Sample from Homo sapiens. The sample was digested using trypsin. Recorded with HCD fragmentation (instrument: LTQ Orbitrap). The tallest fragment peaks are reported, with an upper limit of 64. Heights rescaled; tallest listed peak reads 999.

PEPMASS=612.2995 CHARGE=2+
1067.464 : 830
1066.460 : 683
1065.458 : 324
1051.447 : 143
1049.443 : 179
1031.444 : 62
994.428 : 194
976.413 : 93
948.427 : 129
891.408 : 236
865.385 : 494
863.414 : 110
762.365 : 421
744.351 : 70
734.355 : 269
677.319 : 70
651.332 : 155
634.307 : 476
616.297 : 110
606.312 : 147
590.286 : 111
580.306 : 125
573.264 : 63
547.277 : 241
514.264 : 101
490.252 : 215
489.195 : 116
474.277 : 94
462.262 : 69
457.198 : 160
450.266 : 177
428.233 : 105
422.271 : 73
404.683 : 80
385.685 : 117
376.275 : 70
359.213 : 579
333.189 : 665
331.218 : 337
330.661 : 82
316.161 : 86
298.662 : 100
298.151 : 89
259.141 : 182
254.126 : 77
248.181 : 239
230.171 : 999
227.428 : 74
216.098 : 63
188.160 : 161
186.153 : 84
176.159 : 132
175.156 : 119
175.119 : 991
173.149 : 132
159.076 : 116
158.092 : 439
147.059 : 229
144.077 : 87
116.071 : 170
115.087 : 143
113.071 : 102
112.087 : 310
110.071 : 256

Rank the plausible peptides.
1. [+229.1629]-EMGSQEGTR, probability 99%

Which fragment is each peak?
175.12 y1, 333.19 y3, 590.29 y5, 677.32 y6, 865.39 y8, 359.21 b1, 490.25 b2, 547.28 b3, 634.31 b4, 762.37 b5, 891.41 b6, 948.43 b7, 158.09 y1-NH3, 259.14 y2-NH3, 316.16 y3-NH3, 573.26 y5-NH3, 616.30 b4-H2O, 744.35 b5-H2O, 331.22 a1, 462.26 a2, 606.31 a4, 863.41 a6, 159.08 int. GT, 216.10 int. SQ, 112.09 imm(R-NH3), 230.17 whole tag

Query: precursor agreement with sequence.
The calculated m/z comes out at 612.2980, for an error of +2.4 ppm.

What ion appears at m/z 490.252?
m/z 490.252 represents b2, namely the first 2 residues (EM), charge 1+.